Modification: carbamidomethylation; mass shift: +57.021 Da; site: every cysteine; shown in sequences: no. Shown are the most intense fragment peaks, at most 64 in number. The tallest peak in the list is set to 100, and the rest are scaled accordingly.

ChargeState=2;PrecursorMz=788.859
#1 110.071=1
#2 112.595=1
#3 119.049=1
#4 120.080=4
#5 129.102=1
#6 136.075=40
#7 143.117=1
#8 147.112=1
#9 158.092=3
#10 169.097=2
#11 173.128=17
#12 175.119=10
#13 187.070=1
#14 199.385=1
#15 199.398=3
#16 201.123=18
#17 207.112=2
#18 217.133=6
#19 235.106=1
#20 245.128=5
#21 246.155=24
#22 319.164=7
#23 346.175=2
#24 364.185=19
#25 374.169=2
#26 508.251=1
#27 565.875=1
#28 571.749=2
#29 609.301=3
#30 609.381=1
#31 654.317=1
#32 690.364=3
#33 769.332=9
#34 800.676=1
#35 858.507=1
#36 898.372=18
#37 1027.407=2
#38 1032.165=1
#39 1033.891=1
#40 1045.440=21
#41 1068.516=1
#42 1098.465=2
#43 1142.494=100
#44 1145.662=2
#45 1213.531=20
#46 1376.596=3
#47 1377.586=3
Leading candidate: SLYAPFECTTTMR [almost certain, 99%]
Modifications: only the fixed ones; Formula: C68H105N17O22S2; Bond coverage: 9 of 12; Neutral mass: 1575.703 Da; Residues the ladder does not order: S1-L2, T10-M12
Ion assignments:
175.12,y1
508.25,y4
609.30,y5
769.33,y6
898.37,y7
1045.44,y8
1142.49,y9
571.75,y9++
1213.53,y10
1376.60,y11
201.12,b2
364.19,b3
158.09,y1-NH3
346.18,b3-H2O
173.13,a2
169.10,AP internal
207.11,YA-CO internal
217.13,PF-CO internal
235.11,YA internal
245.13,PF internal
374.17,PFE internal
120.08,Imm-F
136.08,Imm-Y

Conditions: Sample organism: Schistosoma mansoni. Sample conditions: material: esophageal fragment of adult worm; time: adult, 45 days after mouse infection. Proteins were digested with trypsin. Mass spectrometer used: Q Exactive HF.